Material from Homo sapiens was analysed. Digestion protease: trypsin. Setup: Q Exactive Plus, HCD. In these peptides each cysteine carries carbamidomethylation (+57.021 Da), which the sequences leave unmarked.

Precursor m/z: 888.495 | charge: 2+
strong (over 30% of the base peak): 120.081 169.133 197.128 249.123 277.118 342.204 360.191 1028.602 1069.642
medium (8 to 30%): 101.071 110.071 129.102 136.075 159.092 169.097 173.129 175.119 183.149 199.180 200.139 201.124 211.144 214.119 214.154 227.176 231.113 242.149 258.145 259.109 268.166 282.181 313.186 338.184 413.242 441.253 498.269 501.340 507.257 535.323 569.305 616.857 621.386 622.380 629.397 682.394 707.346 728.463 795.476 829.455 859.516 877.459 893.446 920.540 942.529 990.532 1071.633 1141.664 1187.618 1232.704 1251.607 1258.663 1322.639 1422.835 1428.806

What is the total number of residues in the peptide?
A total of 15 residues.

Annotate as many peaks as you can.
501.340 (y4+); 629.397 (y5+); 728.463 (y6+); 859.516 (y7+); 1069.642 (y9+); 535.323 (y9++); 1232.704 (y10+); 616.857 (y10++); 277.118 (b2+); 707.346 (b6+); 129.102 (y1-H2O+); 258.145 (y2-NH3+); 259.109 (b2-H2O+); 249.123 (a2+); 268.166 (int(APV)); 360.191 (int(PVY)); 441.253 (int(PIMV)); 682.394 (int(PIMVQL)); 101.071 (immonium Q); 120.081 (immonium F); 136.075 (immonium Y)

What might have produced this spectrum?
EFAPVYPIMVQLLQK
Certainty: confident

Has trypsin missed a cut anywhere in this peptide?
None.